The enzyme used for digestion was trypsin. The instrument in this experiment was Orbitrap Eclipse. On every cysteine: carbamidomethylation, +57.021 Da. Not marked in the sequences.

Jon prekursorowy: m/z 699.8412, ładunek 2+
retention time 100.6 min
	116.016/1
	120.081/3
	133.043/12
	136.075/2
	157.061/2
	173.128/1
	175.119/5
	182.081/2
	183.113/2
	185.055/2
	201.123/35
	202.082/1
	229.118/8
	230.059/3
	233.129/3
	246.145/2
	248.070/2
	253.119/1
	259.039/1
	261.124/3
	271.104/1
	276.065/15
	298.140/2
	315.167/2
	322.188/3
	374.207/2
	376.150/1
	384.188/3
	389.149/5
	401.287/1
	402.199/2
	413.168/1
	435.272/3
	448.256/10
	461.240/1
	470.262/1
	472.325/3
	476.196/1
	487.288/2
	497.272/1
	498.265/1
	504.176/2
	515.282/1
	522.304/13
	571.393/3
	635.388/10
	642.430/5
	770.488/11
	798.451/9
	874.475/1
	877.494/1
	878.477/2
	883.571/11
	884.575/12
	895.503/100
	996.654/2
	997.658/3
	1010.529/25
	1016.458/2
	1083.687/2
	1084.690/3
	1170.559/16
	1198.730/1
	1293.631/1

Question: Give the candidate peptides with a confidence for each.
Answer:
  DLCDPYLSLFR, 99%

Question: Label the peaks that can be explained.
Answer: y7 = 895.503 | a2 = 201.123 | y8 = 1010.529 | y9 = 1170.559 | CD internal = 276.065 | y4 = 522.304 | immonium C(cam) = 133.043 | y5 = 635.388 | y7++ = 448.256 | y6 = 798.451 | b2 = 229.118 | y1 = 175.119 | b3 = 389.149 | PY-CO internal = 233.129 | y2 = 322.188 | y3 = 435.272 | PY internal = 261.124 | immonium F = 120.081 | immonium Y = 136.075 | PYL internal = 374.207 | y7-NH3 = 878.477 | CD-CO internal = 248.070 | b4 = 504.176 | PYLS internal = 461.240 | y7-H2O = 877.494 | DPY internal = 376.150
Probably mixed in: LSNSLIQAVALLR (2+), giving b3 = 315.167 | y3 = 401.287 | b4 = 402.199 | y4 = 472.325 | b5 = 515.282 | y5 = 571.393 | y6 = 642.430 | y7 = 770.488 | y8 = 883.571 | y9 = 996.654 | y10 = 1083.687